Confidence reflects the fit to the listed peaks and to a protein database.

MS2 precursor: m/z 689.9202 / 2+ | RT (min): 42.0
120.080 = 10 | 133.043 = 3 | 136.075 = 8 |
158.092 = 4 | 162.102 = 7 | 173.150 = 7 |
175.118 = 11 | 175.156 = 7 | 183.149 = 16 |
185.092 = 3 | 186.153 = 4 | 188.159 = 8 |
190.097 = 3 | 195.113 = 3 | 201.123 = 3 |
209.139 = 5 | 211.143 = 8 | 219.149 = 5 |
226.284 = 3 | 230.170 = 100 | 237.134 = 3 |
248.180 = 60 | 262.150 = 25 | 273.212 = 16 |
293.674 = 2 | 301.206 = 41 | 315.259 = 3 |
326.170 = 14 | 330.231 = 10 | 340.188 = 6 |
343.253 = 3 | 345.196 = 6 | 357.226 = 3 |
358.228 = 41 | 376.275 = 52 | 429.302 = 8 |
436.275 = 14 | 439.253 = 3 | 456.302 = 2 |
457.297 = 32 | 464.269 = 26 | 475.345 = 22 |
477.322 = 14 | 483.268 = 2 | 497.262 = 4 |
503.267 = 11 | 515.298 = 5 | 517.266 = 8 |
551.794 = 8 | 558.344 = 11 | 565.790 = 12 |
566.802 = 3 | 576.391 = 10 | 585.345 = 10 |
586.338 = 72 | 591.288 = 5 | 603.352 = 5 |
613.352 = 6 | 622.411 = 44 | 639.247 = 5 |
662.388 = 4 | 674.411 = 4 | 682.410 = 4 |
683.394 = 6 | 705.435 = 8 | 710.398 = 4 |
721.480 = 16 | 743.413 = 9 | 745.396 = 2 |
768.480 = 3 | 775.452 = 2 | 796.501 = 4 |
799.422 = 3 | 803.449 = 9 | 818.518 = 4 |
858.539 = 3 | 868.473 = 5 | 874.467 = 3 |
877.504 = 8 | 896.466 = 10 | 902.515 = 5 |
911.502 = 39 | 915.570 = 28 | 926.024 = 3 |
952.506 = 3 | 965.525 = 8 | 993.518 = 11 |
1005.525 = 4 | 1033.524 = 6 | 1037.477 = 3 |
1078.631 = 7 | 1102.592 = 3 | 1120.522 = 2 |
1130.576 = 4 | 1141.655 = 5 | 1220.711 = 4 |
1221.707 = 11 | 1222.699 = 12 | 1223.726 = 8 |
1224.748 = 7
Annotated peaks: y1 +K[+229.1629] (376.275); y2 +T (477.322); y3 +V (576.391); y4 +E (705.435); y5 +L (818.518); y6 +P (915.570); y7 +Y (1078.631); b1 +[+229.1629]-A (301.206); b2 +Y (464.269); b4 +PL (674.411); b5 +E (803.449); b6 +V (902.515); a1 (273.212); a2 (436.275); a5 (775.452); PLE internal (340.188); PLEV internal (439.253); Y immonium (136.075); whole tag (230.170)
Sequence: [+229.1629]-AYPLEVTK[+229.1629]
Assignment confidence: 99%
Modifications: a TMT 6/10/11-plex tag on the N-terminus and a TMT 6/10/11-plex tag on K8
Formula: C59[13C]8H109N11[15N]2O17
Calculated monoisotopic mass: 1377.8273 Da
Mass error: -1.1 ppm
Share of listed intensity explained: 32%
Bond coverage: 7 of 7
Neutral mass: 1377.826 Da

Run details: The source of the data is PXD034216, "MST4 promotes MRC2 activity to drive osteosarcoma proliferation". organism=Homo sapiens. Cell pellets lysed in SDT buffer, FASP trypsin digestion, TMT 6-plex labelling, high-pH reverse-phase fractionation, nanoLC C18 separation, Orbitrap data-dependent top10 HCD acquisition in positive mode. Recorded for this sample: strain: SaOS-2; material: osteosarcoma cells; tmt mix: MST4 overexpression and empty vector control, three replicates each. The peptides result from digestion with trypsin. Spectra were acquired by HCD fragmentation; the instrument was Orbitrap Fusion.